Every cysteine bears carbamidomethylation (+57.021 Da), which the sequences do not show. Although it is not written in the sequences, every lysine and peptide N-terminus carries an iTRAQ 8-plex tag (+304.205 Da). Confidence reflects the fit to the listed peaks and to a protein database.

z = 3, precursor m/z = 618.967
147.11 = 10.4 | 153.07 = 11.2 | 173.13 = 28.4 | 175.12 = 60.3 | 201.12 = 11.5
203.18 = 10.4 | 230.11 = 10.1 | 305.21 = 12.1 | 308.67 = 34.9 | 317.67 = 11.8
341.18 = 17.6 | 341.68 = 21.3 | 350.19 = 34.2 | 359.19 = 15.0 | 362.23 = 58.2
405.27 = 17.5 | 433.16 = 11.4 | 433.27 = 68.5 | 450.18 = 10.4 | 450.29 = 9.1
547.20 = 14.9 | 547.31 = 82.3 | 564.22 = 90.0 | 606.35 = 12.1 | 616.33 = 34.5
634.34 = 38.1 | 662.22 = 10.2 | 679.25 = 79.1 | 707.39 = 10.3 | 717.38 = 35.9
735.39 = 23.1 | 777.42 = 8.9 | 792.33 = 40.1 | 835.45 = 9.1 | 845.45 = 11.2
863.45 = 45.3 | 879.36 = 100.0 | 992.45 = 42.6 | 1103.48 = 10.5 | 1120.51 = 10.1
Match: GANSTQLSIDNCDR
Probability correct: 99%
PTMs: only the fixed ones; Calculated monoisotopic mass: 1853.8844 Da; Intensity explained: 68%; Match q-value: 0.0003; Measured neutral mass: 1853.879 Da
Fragment matches: 879.36 y7, 564.22 y4, 547.31 b3, 679.25 y5, 175.12 y1, 863.45 b6, 992.45 y8, 792.33 y6, 634.34 b4, 717.38 b5-H2O, 616.33 b4-H2O, 173.13 int LS-CO, 735.39 b5, 547.20 y4-NH3, 201.12 int LS, 845.45 b6-H2O, 1103.48 y9-NH3, 450.18 y3, 662.22 y5-NH3, 1120.51 y9, 230.11 int TQ, 835.45 a6

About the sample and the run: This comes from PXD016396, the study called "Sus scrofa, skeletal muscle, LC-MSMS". The sample originates from Sus scrofa domesticus. Sample conditions: run type: fraction series; strain: Duroc x Landrace x Large White crossbred; material: longissimus dorsi skeletal muscle; multiplexed diets: control (1.31% lysine), lysine deficiency (0.83% lysine), lysine rescue, pooled reference; fraction: 8. The digest was prepared with trypsin. Tandem mass spectra were obtained on Orbitrap Fusion by means of HCD fragmentation.